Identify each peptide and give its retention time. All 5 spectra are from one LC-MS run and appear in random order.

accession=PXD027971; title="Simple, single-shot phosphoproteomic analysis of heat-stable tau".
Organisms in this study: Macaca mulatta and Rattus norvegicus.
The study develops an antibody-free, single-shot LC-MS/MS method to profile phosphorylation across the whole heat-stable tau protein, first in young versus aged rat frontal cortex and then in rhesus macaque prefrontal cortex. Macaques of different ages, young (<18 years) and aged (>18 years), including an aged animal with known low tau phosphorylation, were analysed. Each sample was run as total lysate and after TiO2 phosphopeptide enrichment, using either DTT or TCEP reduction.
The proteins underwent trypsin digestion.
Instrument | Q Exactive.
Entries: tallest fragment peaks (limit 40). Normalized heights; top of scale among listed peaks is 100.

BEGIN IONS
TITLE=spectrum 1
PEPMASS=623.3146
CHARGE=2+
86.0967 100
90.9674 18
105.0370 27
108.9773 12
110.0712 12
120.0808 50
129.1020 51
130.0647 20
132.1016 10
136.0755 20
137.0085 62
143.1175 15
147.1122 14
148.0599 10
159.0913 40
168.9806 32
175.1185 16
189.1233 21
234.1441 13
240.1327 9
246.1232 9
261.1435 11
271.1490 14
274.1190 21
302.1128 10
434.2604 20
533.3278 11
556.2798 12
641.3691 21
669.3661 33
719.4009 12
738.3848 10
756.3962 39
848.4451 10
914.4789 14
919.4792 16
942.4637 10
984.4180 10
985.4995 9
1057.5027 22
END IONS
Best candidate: NRPTSISWDGL
Confidence: 99%
Marked peaks: 132.1016: y_1; 189.1233: y_2; 271.1490: b_2; 556.2798: b_5; 669.3661: b_6; 756.3962: b_7; 942.4637: b_8; 1057.5027: b_9; 738.3848: b_7-H2O; 641.3691: a_6; 914.4789: a_8; 86.0967: L/I immonium; 159.0913: W immonium
RT: 117.8 min

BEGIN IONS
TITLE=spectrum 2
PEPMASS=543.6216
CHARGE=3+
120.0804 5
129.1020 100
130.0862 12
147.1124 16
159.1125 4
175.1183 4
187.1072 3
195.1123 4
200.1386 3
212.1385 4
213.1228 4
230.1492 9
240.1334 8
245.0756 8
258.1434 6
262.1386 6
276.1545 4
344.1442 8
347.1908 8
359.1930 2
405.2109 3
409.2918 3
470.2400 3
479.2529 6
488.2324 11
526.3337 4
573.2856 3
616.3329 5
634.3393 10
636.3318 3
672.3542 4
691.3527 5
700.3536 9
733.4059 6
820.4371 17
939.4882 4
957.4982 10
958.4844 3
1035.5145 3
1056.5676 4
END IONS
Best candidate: TKEN[Deamidated]VVHSVTSVAEK
Confidence: 95%
Marked peaks: 147.1124: y_1; 276.1545: y_2; 347.1908: y_3; 634.3393: y_6; 733.4059: y_7; 820.4371: y_8; 957.4982: y_9; 479.2529: y_9 2+; 1056.5676: y_10; 700.3536: y_13 2+; 230.1492: b_2; 359.1930: b_3; 573.2856: b_5; 672.3542: b_6; 405.2109: b_7 2+; 129.1020: y_1-H2O; 130.0862: y_1-NH3; 258.1434: y_2-H2O; 616.3329: y_6-H2O; 939.4882: y_9-H2O; 691.3527: y_13-H2O 2+; 212.1385: b_2-H2O; 213.1228: b_2-NH3; 159.1125: SV-CO internal; 187.1072: SV internal; 245.0756: EN[Deamidated] internal; 344.1442: EN[Deamidated]V internal
RT: 87.7 min

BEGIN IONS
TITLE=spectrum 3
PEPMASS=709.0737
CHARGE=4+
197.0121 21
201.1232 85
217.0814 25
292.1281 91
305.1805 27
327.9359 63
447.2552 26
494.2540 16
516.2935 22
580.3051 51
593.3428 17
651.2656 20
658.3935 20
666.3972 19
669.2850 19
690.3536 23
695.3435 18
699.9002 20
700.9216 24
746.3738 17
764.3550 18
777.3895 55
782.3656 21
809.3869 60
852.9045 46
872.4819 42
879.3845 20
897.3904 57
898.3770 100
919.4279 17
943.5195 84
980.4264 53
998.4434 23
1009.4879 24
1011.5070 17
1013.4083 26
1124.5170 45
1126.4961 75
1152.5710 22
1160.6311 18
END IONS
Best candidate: ESVHESIDTMSPMHKN[Deamidated]GDKEFQTGK
Confidence: 98%
Marked peaks: 305.1805: y_3; 580.3051: y_5; 1009.4879: y_9; 1124.5170: y_10; 695.3435: y_12 2+; 809.3869: y_14 2+; 852.9045: y_15 2+; 217.0814: b_2; 669.2850: b_6; 782.3656: b_7; 897.3904: b_8; 998.4434: b_9; 651.2656: b_6-H2O; 764.3550: b_7-H2O; 879.3845: b_8-H2O; 980.4264: b_9-H2O; 494.2540: PMHK internal
RT: 121.8 min

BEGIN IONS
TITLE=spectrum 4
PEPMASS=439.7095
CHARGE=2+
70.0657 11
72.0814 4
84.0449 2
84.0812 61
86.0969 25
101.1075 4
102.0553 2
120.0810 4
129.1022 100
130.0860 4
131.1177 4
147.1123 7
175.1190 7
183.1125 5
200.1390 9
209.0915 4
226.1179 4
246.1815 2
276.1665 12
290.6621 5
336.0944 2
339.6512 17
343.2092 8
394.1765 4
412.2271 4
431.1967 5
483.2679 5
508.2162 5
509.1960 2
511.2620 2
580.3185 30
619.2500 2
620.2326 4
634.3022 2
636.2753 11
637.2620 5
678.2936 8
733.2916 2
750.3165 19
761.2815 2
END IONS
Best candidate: KNQCETR
Confidence: 99%
Marked peaks: 175.1190: y_1; 276.1665: y_2; 508.2162: y_4; 636.2753: y_5; 750.3165: y_6; 619.2500: y_5-NH3; 733.2916: y_6-NH3; 226.1179: b_2-NH3; 101.1075: a_1; 343.2092: a_3; 431.1967: precursor-NH3 2+; 84.0449: E-H2O immonium; 84.0812: K-NH3 immonium; 102.0553: E immonium
RT: 15.9 min

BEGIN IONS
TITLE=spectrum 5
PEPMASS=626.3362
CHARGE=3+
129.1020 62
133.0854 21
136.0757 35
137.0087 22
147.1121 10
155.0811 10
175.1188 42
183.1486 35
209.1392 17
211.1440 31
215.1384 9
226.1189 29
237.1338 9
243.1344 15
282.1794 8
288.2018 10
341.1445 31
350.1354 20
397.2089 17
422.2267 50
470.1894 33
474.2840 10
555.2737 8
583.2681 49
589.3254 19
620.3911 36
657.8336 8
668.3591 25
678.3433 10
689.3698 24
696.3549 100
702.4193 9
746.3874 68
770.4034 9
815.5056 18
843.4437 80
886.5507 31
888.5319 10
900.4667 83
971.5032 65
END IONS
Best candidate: PQDELLPLAGPGSQWLR
Confidence: 99%
Marked peaks: 175.1188: y_1; 288.2018: y_2; 474.2840: y_3; 689.3698: y_5; 746.3874: y_6; 843.4437: y_7; 422.2267: y_7 2+; 900.4667: y_8; 971.5032: y_9; 226.1189: b_2; 341.1445: b_3; 470.1894: b_4; 583.2681: b_5; 696.3549: b_6; 678.3433: b_6-H2O; 555.2737: a_5; 668.3591: a_6; 155.0811: GP internal; 183.1486: LP-CO internal; 211.1440: LP internal; 215.1384: EL-CO internal; 243.1344: EL internal; 282.1794: PLA internal
RT: 155.9 min